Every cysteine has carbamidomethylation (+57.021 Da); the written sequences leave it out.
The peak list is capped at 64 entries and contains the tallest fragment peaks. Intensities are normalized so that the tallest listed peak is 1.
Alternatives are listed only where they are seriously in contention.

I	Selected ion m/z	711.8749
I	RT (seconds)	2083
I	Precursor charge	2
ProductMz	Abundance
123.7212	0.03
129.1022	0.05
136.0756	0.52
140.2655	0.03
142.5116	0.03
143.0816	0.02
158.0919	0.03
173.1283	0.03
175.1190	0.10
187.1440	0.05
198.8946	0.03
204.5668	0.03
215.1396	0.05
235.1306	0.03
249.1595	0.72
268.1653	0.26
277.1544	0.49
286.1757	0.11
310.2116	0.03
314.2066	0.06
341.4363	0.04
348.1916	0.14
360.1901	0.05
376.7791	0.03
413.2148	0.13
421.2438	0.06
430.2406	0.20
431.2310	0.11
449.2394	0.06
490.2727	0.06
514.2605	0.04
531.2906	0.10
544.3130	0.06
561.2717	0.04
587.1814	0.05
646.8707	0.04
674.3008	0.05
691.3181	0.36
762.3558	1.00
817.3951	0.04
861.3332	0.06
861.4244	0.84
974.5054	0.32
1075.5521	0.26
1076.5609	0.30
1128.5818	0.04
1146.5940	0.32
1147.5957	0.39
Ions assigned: immonium Y (136.0756); y1-NH3 (158.0919); y1 (175.1190); internal-TL-CO (187.1440); internal-TL (215.1396); a2 (249.1595); internal-LAT-H2O (268.1653); b2 (277.1544); internal-LAT (286.1757); internal-TLV (314.2066); b3 (348.1916); y4-NH3 (413.2148); a4 (421.2438); y4 (430.2406); b4-H2O (431.2310); b4 (449.2394); y5-NH3 (514.2605); y5 (531.2906); b5-H2O (544.3130); y6 (691.3181); y7 (762.3558); y8 (861.4244); y9 (974.5054); y10 (1075.5521); y10 iso1 (1076.5609); y11-H2O (1128.5818); y11 (1146.5940); y11 iso1 (1147.5957)
Putative IDs:
* YLATLVACTPASR (confidence 99%)
Mods: only the fixed ones | Chemical formula: C62H103N17O19S | Precursor error: +1.1 ppm | Backbone bonds with an ion: 9 of 12 | Observed mass: 1421.735 Da | Order not shown by the fragments: Y1-L2, P10-S12

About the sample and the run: Cleavage enzyme: trypsin. Source instrument: Orbitrap Fusion.